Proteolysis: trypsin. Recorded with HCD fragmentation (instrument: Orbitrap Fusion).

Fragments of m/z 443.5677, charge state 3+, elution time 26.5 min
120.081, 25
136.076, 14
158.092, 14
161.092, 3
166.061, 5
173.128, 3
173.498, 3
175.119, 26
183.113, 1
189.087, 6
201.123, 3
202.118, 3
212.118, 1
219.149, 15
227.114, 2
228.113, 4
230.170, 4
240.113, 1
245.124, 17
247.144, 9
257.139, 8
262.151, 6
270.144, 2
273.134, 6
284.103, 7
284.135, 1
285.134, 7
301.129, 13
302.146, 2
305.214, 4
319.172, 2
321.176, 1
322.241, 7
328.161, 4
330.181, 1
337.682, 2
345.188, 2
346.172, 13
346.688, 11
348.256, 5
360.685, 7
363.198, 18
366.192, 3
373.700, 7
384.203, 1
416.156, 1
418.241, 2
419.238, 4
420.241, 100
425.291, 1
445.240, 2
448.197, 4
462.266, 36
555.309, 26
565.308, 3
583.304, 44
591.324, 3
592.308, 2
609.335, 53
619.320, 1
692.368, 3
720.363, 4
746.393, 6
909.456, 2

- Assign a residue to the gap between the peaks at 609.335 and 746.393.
  The gap is 137.058, which matches histidine (H), residue mass 137.059.

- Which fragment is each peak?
  y1: 175.119
y2: 262.151
y3: 363.198
y4: 462.266
y5: 609.335
y6: 746.393
y6^2: 373.700
y7: 909.456
b1: 420.241
b2: 583.304
b3: 720.363
b3^2: 360.685
y1-NH3: 158.092
y2-NH3: 245.124
y3-H2O: 345.188
y3-NH3: 346.172
y4-NH3: 445.240
y5-H2O: 591.324
y5-NH3: 592.308
a2: 555.309
a3: 692.368
TS-CO internal: 161.092
VT-CO internal: 173.128
VT-H2O internal: 183.113
TS internal: 189.087
VT internal: 201.123
FV-CO internal: 219.149
FV internal: 247.144
HF-CO internal: 257.139
YH-CO internal: 273.134
HF internal: 285.134
YH internal: 301.129
HFV internal: 384.203
YHF internal: 448.197
immonium F: 120.081
immonium Y: 136.076
whole tag: 305.214

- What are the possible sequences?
  (tmtpro)-DYHFVTSR
Confidence in the match: secure

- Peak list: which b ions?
  b1, b2 and b3.

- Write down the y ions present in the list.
  y1, y2, y3, y4, y5, y6 and y7.

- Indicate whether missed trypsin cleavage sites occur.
  The peptide contains none.

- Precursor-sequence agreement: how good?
  The m/z calculates to 443.5688, so the error is -2.5 ppm.